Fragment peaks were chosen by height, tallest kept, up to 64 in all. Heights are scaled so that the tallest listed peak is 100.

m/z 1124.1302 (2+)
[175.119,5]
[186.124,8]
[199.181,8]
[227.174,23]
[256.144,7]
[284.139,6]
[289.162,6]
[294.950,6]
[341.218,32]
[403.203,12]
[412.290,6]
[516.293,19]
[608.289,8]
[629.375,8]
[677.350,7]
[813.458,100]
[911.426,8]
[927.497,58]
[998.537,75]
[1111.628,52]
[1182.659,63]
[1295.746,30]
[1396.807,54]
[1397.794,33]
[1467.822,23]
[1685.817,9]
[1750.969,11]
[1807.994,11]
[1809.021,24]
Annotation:
175.119: y1
289.162: y2
403.203: y3
516.293: y4
629.375: y5
813.458: y7
927.497: y8
998.537: y9
1111.628: y10
1182.659: y11
1295.746: y12
1396.807: y13
1467.822: y14
1750.969: y16
1807.994: y17
227.174: b2
341.218: b3
199.181: a2
256.144: internal PW-CO
284.139: internal PW
1397.794: y13 iso1
1809.021: y17 iso1
Candidate peptides:
- LLNVGPWATLALANPSLLNNR | secure
Modifications: none
Calculated mass: 2246.2535 Da
Bonds covered: 17 of 20
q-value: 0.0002
Protein's organism: Mycobacterium tuberculosis
Order not fixed by the main ion series: P6-W7, P15-S16

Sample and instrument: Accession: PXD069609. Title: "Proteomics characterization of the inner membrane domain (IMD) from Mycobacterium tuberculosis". Species: Mycobacterium tuberculosis TBR27. The sample: material: inner membrane domain fraction; medium: Middlebrook 7H9 with OADC. Protein cleavage by trypsin. Note that the instrument was Q Exactive.